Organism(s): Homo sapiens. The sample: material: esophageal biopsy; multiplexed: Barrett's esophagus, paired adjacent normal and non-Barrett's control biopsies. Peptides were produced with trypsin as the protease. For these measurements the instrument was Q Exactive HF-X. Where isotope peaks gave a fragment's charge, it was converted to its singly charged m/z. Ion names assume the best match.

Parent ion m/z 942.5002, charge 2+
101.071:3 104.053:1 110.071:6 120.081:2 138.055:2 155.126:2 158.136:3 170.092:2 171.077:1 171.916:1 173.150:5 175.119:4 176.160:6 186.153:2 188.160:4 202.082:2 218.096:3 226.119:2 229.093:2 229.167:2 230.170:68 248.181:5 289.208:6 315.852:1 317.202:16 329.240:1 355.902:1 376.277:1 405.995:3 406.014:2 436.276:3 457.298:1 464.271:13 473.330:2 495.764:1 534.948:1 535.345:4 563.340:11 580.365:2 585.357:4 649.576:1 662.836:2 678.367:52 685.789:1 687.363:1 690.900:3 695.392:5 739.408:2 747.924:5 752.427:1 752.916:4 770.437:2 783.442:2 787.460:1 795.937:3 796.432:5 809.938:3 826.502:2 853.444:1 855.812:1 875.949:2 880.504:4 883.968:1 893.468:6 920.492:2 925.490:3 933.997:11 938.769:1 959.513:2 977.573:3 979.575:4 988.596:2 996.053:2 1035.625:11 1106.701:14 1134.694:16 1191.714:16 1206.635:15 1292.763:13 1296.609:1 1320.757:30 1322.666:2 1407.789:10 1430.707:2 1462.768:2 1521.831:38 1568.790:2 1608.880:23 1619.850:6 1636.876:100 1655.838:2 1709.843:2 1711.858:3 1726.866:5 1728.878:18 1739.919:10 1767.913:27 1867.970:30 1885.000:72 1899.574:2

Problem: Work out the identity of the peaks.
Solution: 230.170 [intact tag] | 678.367 [b4] | 1521.831 [b10] | 1320.757 [b8] | 1191.714 [b7] | 1134.694 [b6] | 317.202 [b1] | 1206.635 [y9] | 1106.701 [a6] | 1292.763 [a8] | 464.271 [b2] | 1035.625 [b5] | 933.997 [parent-NH3++] | 563.340 [b3] | 1407.789 [b9] | 289.208 [a1] | 695.392 [b9-H2O++] | 535.345 [a3] | 436.276 [a2] | 120.081 [imm F] | 104.053 [imm M] | 883.968 [b12++]

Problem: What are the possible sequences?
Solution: [+229.1629]-SFVDK[+229.1629]VGESNNMV
ID confidence: almost certain, 99%
Other contenders: none

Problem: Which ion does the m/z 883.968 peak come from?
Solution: That peak, m/z 883.968, is b12++: the first 12 residues (SFVDKVGESNNM), charge 2+.

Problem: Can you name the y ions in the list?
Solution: y9.